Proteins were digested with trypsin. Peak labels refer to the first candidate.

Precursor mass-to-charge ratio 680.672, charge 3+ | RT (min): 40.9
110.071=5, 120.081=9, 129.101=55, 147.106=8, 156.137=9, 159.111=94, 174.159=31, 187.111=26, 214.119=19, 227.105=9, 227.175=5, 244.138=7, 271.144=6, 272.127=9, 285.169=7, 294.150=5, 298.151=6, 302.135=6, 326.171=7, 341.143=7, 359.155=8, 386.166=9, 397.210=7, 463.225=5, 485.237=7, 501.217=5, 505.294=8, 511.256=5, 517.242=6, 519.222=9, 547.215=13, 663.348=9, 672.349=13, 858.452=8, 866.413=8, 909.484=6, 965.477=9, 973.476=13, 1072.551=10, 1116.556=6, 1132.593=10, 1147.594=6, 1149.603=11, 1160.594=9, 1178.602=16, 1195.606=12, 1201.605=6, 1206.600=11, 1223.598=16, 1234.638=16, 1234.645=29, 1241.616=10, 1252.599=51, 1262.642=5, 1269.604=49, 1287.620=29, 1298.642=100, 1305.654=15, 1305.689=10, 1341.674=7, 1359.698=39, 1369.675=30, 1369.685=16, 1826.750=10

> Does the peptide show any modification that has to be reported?
Yes. Modification entry: oxidation on M18.

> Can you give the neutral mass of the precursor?
From (m/z − 1.00728) × 3 we get 2038.994 Da.

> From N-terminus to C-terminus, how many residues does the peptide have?
It has 19 residues.

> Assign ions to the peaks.
110.071 → H immonium
129.101 → y1-H2O
159.111 → a2
187.111 → b2
294.150 → y2
302.135 → b3
326.171 → int. PEV
341.143 → b4-H2O
359.155 → b4
386.166 → int. DGVN
397.210 → int. VAPE
672.349 → y5
858.452 → y7
909.484 → y8-CH4SO
973.476 → y8
1072.551 → y9
1201.605 → y10
1234.645 → y11-CH4SO
1269.604 → b13
1298.642 → y11
1305.689 → y12-CH4SO
1369.675 → y12

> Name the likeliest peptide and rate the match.
1. SVDGVNVAPEVDSVLQHM(ox)K - 0.99